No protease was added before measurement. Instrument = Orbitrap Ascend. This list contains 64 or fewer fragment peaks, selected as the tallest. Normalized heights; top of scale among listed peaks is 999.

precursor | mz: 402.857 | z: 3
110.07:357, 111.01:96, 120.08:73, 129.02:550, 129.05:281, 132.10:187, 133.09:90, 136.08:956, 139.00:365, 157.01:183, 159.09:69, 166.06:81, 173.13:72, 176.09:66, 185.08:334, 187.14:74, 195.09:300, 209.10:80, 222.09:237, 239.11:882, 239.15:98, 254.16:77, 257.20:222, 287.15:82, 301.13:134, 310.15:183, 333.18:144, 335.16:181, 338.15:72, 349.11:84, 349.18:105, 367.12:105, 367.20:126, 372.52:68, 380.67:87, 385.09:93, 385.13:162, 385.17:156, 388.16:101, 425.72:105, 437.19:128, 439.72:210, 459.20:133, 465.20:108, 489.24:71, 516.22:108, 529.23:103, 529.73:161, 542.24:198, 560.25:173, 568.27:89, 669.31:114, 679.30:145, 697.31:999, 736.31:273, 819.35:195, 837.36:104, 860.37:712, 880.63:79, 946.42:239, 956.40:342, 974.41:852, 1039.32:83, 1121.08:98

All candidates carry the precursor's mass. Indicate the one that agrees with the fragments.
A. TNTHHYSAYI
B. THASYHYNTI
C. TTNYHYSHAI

B, i.e. THASYHYNTI. Matched ions (b and y): 1 for A, 7 for B and 1 for C.

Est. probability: 99%
Peak identities:
- y1, 132.10
- b2, 239.11
- b3, 310.15
- b5, 560.25
- b6, 697.31
- b7, 860.37
- b8, 974.41
- b5-H2O, 542.24
- b6-H2O, 679.30
- b8-H2O, 956.40
- b9-H2O^2, 529.23
- a6, 669.31
- a8, 946.42
- internal-HA, 209.10
- internal-YH, 301.13
- internal-SYH, 388.16
- internal-HASY, 459.20
- internal-HYNT, 516.22
- Imm-H, 110.07
- Imm-Y, 136.08